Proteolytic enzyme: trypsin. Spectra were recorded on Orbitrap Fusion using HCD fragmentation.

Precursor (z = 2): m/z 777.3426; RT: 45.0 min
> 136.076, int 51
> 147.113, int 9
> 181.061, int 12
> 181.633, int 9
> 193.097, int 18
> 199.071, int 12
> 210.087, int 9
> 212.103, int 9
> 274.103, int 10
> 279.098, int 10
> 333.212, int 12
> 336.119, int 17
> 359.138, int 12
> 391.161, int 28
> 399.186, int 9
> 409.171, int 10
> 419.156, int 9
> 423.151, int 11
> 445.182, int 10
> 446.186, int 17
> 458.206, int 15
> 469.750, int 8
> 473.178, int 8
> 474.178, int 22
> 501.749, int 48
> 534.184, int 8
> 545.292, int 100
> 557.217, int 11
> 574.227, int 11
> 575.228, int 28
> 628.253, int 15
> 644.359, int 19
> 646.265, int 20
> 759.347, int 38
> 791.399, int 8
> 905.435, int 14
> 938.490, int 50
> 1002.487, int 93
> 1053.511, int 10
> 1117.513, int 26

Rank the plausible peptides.
ESGYDPNM[+15.9949]VPDSVK
Conf.: 99%

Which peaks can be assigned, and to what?
147.11 (y1) | 333.21 (y3) | 545.29 (y5) | 644.36 (y6) | 791.40 (y7) | 905.44 (y8) | 1002.49 (y9) | 501.75 (y9²⁺) | 1117.51 (y10) | 274.10 (b3) | 938.49 (y9-CH4SO) | 469.75 (y9-CH4SO²⁺) | 1053.51 (y10-CH4SO) | 199.07 (b2-H2O) | 419.16 (b4-H2O) | 534.18 (b5-H2O) | 212.10 (int(PN)) | 279.10 (int(YD)) | 336.12 (int(GYD)) | 359.14 (int(PNM[+15.9949])) | 399.19 (int(VPDS)) | 423.15 (int(SGYD)) | 458.21 (int(PNM[+15.9949]V)) | 136.08 (imm(Y))

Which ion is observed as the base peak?
Peak at m/z 545.292, assigned y5: the last 5 residues (PDSVK), charge 1+.

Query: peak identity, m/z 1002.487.
The annotation at m/z 1002.487 is y9, which stands for the last 9 residues (PNMVPDSVK), charge 1+.

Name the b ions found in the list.
b3.

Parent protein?
Eukaryotic translation initiation factor 3 subunit L (Q8H152), residues 15 to 28; it is shared, with other genes numbering 6.